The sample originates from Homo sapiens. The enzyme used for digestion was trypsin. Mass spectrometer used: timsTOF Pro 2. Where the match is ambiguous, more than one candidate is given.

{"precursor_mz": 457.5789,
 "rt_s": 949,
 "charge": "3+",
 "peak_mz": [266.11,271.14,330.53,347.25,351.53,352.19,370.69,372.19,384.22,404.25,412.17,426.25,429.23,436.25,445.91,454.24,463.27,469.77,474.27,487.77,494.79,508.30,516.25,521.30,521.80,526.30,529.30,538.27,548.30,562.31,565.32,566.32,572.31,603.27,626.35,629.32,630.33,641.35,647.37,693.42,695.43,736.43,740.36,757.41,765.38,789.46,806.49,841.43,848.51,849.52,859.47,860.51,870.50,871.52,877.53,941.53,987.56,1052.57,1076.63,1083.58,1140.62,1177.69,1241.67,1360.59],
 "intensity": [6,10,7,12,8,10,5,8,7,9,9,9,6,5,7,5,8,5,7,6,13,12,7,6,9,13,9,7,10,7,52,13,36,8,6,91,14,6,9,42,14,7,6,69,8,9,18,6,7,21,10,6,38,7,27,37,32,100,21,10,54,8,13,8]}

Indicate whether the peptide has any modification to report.
Yes, the following: oxidation on M9.

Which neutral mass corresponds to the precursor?
By the relation M = (m/z − 1.00728) × 3, M is 1369.715 Da.

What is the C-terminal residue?
Residue: arginine (R).

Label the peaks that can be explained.
y6-NH3 2+: 370.69
b4-H2O: 412.17
y4-CH4SO: 508.30
y10-NH3 2+: 562.31
y5: 629.32
y6: 757.41
y7-CH4SO: 806.49
y7: 870.50
y8-CH4SO: 877.53
y8: 941.53
y9-NH3: 1052.57
y10-CH4SO: 1076.63
y10: 1140.62
y11: 1241.67

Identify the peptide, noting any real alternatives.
{"ETAQAIKGM[Oxidation]HIR": "99%"}

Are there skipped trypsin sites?
No cut occurred after K7, so the count is 1.